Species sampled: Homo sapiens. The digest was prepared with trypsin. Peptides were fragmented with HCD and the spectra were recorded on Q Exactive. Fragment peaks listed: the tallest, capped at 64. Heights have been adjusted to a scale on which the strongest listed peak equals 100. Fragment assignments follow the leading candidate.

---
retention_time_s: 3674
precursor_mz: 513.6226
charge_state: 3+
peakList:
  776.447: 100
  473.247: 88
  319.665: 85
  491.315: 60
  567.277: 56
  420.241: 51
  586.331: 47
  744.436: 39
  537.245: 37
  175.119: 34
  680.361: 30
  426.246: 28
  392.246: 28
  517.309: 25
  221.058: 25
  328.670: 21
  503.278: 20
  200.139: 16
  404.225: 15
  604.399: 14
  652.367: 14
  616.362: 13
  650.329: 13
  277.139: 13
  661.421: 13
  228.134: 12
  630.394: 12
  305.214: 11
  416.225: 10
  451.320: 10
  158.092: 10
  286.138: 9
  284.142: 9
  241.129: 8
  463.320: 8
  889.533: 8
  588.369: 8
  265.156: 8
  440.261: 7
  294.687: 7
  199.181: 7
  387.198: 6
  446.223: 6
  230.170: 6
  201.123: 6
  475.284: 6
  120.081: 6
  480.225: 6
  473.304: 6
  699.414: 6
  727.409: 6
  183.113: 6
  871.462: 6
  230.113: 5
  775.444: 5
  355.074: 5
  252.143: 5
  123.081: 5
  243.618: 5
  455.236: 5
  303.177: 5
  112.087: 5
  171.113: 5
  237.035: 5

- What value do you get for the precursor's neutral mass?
  1537.846 Da [(m/z − 1.00728) × 3].

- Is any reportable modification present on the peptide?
  The answer is yes: a TMTpro tag on the N-terminus and oxidation on M11.

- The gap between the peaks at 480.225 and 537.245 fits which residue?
  Between the peaks lies a gap of 57.020, matching glycine (G), for which the residue mass is 57.021.

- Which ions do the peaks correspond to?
  175.119 → y1
480.225 → y4
537.245 → y5
650.329 → y6
392.246 → b1
491.315 → b2
604.399 → b3
661.421 → b4
776.447 → b5
889.533 → b6
158.092 → y1-NH3
416.225 → y4-CH4SO
473.247 → y5-CH4SO
586.331 → y6-CH4SO
699.414 → y7-CH4SO
871.462 → y9-CH4SO
473.304 → b2-H2O
463.320 → a2
286.138 → LGD internal
112.087 → immonium R-NH3
305.214 → whole tag

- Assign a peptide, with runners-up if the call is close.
  (+304.21)-SVLGDILGSAM(+15.99)R
Posterior probability: 99%
Other candidates: none in contention

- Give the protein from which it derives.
  Alpha-2-macroglobulin (A2M, Q7SIH1, Bos taurus), residues 986 to 997.